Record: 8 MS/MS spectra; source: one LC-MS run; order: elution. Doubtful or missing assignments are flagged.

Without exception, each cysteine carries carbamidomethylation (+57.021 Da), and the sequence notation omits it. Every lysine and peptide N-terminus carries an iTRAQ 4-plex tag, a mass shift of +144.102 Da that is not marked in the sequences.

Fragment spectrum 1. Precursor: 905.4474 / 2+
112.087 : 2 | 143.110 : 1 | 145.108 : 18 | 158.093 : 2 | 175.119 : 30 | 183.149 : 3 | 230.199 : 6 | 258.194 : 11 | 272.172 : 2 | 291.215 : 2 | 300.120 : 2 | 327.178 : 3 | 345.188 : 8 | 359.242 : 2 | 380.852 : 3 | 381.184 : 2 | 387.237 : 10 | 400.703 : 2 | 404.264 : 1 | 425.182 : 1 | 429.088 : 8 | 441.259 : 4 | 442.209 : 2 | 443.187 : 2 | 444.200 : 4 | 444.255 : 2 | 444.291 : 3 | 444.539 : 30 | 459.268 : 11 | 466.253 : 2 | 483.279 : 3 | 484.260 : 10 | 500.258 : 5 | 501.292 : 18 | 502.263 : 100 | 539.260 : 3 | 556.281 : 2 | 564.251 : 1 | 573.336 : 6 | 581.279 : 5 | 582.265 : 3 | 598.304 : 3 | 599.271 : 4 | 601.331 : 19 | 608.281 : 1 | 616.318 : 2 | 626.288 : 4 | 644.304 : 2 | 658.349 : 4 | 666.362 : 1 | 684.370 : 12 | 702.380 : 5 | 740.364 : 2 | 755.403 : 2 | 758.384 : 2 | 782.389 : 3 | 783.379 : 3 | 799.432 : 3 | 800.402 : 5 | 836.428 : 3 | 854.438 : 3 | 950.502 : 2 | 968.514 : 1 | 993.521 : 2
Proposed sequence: IEDVTPIPSDS[Phospho]TRR
Confidence: 65%
Alternative assignments: IEDVTPIPSDST[Phospho]RR 30%
Too few site-determining ions to place the modification firmly.
Labelled peaks under the best match: 112.087 R-NH3 immonium, 158.093 y1-NH3, 175.119 y1, 230.199 a1, 258.194 b1, 300.120 int(PSD), 359.242 a2, 387.237 b2, 400.703 y7-H3PO4²⁺, 501.292 y4-H3PO4, 502.263 b3, 573.336 a4, 599.271 y4, 601.331 b4, 616.318 y5-H3PO4, 684.370 b5-H2O, 702.380 b5, 799.432 b6, 800.402 y7-H3PO4

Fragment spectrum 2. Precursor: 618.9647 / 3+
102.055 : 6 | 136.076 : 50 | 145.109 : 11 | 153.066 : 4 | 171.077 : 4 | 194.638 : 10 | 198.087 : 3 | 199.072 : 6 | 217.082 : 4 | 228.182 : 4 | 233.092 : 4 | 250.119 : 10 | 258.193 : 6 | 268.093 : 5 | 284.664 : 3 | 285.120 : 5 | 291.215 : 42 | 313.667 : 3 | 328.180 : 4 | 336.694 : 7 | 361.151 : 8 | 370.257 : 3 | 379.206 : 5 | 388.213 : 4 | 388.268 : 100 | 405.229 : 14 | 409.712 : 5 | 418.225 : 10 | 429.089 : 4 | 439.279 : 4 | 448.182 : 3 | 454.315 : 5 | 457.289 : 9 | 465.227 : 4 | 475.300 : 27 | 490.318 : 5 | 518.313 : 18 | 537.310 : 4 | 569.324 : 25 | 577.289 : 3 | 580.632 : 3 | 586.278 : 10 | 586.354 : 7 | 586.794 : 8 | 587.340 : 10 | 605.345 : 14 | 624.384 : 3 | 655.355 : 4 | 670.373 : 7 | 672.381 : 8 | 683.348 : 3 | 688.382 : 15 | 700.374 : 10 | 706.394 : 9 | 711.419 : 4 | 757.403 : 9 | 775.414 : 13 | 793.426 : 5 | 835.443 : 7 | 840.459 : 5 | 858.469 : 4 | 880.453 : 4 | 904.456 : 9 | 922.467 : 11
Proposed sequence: LM[Oxidation]LSTSEYS[Phospho]QSPK
Confidence: 90%
Alternative assignments: LM[Oxidation]LSTSEYSQS[Phospho]PK 5%
Too few site-determining ions to place the modification firmly.
Formula: C71[13C]6H128N17[15N]2O29PS
Order taken from the database: Y8-Q10
Labelled peaks under the best match: 102.055 E immonium, 136.076 Y immonium, 145.109 cleaved tag, 194.638 y2²⁺, 199.072 int(SE-H2O), 217.082 int(SE), 258.193 b1, 291.215 y1, 336.694 y5-H3PO4²⁺, 370.257 y2-H2O, 388.268 y2, 405.229 b2, 418.225 y6-H3PO4²⁺, 454.315 b3-CH4SO, 457.289 y3-H2O, 475.300 y3, 490.318 a3, 518.313 b3, 587.340 b4-H2O, 605.345 b4, 672.381 y5-H3PO4, 688.382 b5-H2O, 706.394 b5, 775.414 b6-H2O, 793.426 b6, 835.443 y6-H3PO4, 858.469 b7-CH4SO, 904.456 b7-H2O, 922.467 b7

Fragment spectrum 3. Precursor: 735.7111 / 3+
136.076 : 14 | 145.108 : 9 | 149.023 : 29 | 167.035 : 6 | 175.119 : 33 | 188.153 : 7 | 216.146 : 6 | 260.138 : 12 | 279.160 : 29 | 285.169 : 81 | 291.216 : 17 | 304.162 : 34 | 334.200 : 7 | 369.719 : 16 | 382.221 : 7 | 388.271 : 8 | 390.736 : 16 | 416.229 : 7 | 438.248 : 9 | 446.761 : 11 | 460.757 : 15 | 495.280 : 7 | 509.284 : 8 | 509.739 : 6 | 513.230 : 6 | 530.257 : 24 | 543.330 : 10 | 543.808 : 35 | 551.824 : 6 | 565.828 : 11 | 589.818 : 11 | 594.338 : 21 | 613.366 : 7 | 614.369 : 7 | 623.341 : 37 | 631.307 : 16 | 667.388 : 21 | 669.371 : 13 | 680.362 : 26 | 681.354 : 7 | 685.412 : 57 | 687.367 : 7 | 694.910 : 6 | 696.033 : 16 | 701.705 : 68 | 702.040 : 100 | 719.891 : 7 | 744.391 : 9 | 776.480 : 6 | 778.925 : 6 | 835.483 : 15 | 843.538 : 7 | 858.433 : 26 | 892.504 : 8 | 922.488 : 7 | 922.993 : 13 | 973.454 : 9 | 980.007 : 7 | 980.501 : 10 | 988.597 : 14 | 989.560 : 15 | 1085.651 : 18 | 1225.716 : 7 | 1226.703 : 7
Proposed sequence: TSGPLS[Phospho]PPTGPPGPAPAGPAVR
Confidence: 85%
Formula: C92[13C]3H154N26[15N]O31P
Order taken from the database: S2-S6, P7-G10, P16-V21
Labelled peaks: 175.119 y1, 334.200 y7²⁺, 369.719 y8²⁺, 438.248 y10-NH3²⁺, 446.761 y10²⁺, 495.280 y11²⁺, 543.808 y12²⁺, 667.388 y7, 669.371 b6-H3PO4, 719.891 y16²⁺, 835.483 y9, 892.504 y10, 980.501 y21²⁺, 989.560 y11

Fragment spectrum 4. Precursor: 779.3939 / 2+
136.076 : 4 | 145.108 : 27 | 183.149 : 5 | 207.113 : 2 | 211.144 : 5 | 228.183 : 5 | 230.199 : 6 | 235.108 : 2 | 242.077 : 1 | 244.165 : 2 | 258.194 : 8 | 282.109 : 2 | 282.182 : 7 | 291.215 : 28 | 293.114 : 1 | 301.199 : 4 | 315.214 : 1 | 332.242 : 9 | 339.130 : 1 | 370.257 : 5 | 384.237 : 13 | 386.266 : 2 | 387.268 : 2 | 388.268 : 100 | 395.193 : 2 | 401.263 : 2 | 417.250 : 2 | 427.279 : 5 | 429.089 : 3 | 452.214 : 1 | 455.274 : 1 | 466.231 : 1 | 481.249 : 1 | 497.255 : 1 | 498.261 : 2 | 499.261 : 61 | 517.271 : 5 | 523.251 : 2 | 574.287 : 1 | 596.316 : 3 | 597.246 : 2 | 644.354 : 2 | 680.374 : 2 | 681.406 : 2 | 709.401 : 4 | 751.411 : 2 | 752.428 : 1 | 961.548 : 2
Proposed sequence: IGS[Phospho]DPLAYEPK
Confidence: 99%
Formula: C62[13C]6H109N14[15N]2O23P
Order taken from the database: S3-D4, P5-L6, Y8-E9
Labelled peaks: 136.076 Y immonium, 145.108 cleaved tag, 183.149 int(PL-CO), 207.113 int(AY-CO), 211.144 int(PL), 230.199 a1, 235.108 int(AY), 258.194 b1, 282.182 int(PLA), 291.215 y1, 293.114 int(YE), 315.214 b2, 370.257 y2-H2O, 384.237 b3-H3PO4, 388.268 y2, 499.261 b4-H3PO4, 574.287 int(PLAYE), 596.316 b5-H3PO4, 597.246 b4, 680.374 y4, 709.401 b6-H3PO4, 751.411 y5, 961.548 y7

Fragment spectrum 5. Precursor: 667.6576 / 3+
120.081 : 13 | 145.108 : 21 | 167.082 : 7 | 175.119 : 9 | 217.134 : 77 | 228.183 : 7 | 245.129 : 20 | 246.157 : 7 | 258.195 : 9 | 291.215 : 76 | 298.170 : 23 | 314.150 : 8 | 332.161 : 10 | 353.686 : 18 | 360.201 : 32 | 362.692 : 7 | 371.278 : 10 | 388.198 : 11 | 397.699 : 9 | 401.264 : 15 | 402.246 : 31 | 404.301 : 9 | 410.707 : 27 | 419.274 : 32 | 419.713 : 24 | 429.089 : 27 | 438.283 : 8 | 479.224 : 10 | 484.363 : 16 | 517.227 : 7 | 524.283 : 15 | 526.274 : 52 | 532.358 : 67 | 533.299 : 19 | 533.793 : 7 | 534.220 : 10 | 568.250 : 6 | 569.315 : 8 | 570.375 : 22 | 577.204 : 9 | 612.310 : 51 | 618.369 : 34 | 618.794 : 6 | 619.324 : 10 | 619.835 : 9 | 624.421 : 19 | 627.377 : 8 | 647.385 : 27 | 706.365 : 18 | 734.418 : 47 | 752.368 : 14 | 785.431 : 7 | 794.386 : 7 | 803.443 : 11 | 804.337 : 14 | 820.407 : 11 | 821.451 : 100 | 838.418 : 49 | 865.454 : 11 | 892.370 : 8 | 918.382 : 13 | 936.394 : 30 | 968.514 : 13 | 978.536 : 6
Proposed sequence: TNPS[Phospho]PTNPFSSDLQK
Confidence: 98%
Formula: C78[13C]6H134N21[15N]2O31P
Order taken from the database: P3-N7
Labelled peaks: 120.081 F immonium, 145.108 cleaved tag, 217.134 int(PF-CO), 245.129 int(PF), 246.157 b1, 291.215 y1, 314.150 int(PFS-H2O), 332.161 int(PFS), 360.201 b2, 401.264 y2-H2O, 402.246 y2-NH3, 419.274 y2, 524.283 y8-H2O²⁺, 526.274 b4-H3PO4, 532.358 y3, 534.220 int(PFSSD), 577.204 int(PS[Phospho]PTN), 647.385 y4, 734.418 y5, 803.443 y6-H2O, 804.337 b6-H2O, 821.451 y6, 838.418 b7-H3PO4, 918.382 b7-H2O, 936.394 b7, 968.514 y7

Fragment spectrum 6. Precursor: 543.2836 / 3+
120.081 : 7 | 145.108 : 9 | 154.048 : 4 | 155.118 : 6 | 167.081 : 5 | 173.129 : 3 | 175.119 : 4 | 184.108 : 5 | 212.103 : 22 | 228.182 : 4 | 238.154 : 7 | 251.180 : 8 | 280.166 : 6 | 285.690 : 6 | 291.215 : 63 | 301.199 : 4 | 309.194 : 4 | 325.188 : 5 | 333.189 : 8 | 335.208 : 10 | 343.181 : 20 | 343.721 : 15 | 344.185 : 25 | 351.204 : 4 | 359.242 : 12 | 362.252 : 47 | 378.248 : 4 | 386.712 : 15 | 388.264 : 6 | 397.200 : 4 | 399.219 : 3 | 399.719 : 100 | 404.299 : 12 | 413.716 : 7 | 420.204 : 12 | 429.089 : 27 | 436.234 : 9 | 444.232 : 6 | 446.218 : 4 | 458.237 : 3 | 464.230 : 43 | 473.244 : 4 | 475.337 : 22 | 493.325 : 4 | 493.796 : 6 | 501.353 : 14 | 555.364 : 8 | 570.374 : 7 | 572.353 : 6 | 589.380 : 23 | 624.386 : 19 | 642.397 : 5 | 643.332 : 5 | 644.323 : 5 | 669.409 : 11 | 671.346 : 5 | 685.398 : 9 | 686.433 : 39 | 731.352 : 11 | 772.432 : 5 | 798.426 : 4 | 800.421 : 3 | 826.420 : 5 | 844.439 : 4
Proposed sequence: STMPT[Phospho]SLPNLAK
Confidence: 65%
Alternative assignments: STMPTS[Phospho]LPNLAK 35%
Too few site-determining ions to place the modification firmly.
Labelled peaks under the best match: 145.108 cleaved tag, 184.108 int(PN-CO), 212.103 int(PN), 291.215 y1, 325.188 int(LPN), 333.189 b2, 335.208 y5-NH3²⁺, 343.721 y5²⁺, 362.252 y2, 436.234 a3, 446.218 b3-H2O, 464.230 b3, 475.337 y3, 572.353 y4-NH3, 589.380 y4, 644.323 b5-H3PO4, 669.409 y5-NH3, 686.433 y5, 731.352 b6-H3PO4, 844.439 b7-H3PO4

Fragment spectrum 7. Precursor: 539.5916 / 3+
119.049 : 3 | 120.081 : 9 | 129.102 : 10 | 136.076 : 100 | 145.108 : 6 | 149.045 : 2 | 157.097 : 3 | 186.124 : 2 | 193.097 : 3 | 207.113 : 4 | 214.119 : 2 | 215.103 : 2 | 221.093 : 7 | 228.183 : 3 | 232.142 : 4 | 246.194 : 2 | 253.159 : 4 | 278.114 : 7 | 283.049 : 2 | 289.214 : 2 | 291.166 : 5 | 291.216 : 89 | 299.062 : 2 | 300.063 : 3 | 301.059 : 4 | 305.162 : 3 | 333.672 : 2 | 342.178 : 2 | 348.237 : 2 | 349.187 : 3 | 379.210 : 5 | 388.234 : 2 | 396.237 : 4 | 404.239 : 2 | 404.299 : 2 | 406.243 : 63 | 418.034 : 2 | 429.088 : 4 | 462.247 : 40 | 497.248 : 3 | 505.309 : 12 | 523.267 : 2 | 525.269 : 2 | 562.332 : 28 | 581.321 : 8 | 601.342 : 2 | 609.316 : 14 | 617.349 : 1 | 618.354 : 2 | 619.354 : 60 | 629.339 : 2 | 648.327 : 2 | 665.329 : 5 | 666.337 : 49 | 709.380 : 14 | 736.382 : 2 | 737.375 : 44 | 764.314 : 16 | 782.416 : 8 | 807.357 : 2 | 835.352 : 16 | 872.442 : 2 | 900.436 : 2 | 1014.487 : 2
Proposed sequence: SFT[Phospho]FGAYGGVDK
Confidence: 99%
Formula: C66[13C]6H106N15[15N]2O23P
Order taken from the database: T3-G5
Labelled peaks: 120.081 F immonium, 129.102 int(GV-CO), 136.076 Y immonium, 145.108 cleaved tag, 157.097 int(GV), 193.097 int(YG-CO), 214.119 int(GGV), 215.103 int(VD), 221.093 int(YG), 232.142 b1, 253.159 y3²⁺, 278.114 int(YGG), 291.216 y1, 379.210 b2, 388.234 y2-H2O, 406.243 y2, 462.247 b3-H3PO4, 505.309 y3, 562.332 y4, 601.342 y5-H2O, 609.316 b4-H3PO4, 619.354 y5, 666.337 b5-H3PO4, 737.375 b6-H3PO4, 764.314 b5, 782.416 y6, 807.357 a6, 835.352 b6, 900.436 b7-H3PO4, 1014.487 b9-H3PO4

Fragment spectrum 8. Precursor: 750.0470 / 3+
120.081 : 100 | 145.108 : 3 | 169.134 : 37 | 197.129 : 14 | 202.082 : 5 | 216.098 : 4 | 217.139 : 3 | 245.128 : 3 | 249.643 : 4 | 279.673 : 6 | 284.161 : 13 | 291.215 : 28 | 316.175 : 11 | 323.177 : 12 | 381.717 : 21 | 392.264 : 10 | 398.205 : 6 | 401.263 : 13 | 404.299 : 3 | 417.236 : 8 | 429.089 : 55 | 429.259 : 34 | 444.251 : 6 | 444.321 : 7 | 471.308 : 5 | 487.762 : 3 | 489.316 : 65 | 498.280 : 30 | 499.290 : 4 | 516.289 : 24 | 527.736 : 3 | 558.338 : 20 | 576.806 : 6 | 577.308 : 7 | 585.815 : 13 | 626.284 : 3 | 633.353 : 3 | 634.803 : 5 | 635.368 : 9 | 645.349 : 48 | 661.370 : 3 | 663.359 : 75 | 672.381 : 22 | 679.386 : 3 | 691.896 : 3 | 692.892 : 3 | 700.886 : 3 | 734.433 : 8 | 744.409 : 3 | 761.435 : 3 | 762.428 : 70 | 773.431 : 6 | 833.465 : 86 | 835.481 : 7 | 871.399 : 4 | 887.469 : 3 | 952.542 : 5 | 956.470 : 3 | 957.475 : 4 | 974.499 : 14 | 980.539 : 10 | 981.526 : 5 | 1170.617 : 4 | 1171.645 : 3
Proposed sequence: GNISFVAFPVSNTNS[Phospho]PTK
Confidence: 99%
Formula: C92[13C]6H155N24[15N]2O32P
Order taken from the database: G1-N2, P9-N12, T13-S15
Labelled peaks: 120.081 F immonium, 145.108 cleaved tag, 169.134 int(PV-CO), 197.129 int(PV), 202.082 int(SN), 216.098 int(NT), 245.128 int(FP), 279.673 y4-H3PO4²⁺, 284.161 int(PVS), 291.215 y1, 316.175 b2, 392.264 y2, 398.205 int(PVSN), 401.263 a3, 429.259 b3, 471.308 y3-H2O, 489.316 y3, 498.280 b4-H2O, 516.289 b4, 527.736 y8-H2O²⁺, 558.338 y4-H3PO4, 585.815 y10-H3PO4²⁺, 634.803 y10²⁺, 635.368 a5, 645.349 b5-H2O, 663.359 b5, 672.381 y5-H3PO4, 734.433 a6, 762.428 b6, 773.431 y6-H3PO4, 833.465 b7, 871.399 y6, 887.469 y7-H3PO4, 952.542 a8, 974.499 y8-H3PO4, 980.539 b8, 1170.617 y10-H3PO4

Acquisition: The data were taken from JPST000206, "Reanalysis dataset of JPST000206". Taxonomy: Homo sapiens. Quantitative phosphoproteomics comparing a metastatic clone of the colorectal cancer cell line HCT116 with its non-metastatic parent clone. IMAC phosphopeptide enrichment, iTRAQ labelling (metastatic 116/117, parent 114/115), SCX fractionation, reversed-phase LC-MS/MS on LTQ Orbitrap Velos with HCD or CID fragmentation. Conditions of this sample: strain: HCT116; material: cells; extract: IMAC phosphopeptide enrichment; itraq mix: metastatic clone (116, 117) and non-metastatic parent clone (114, 115). Peptides were produced with trypsin as the protease. Instrument = LTQ Orbitrap Velos.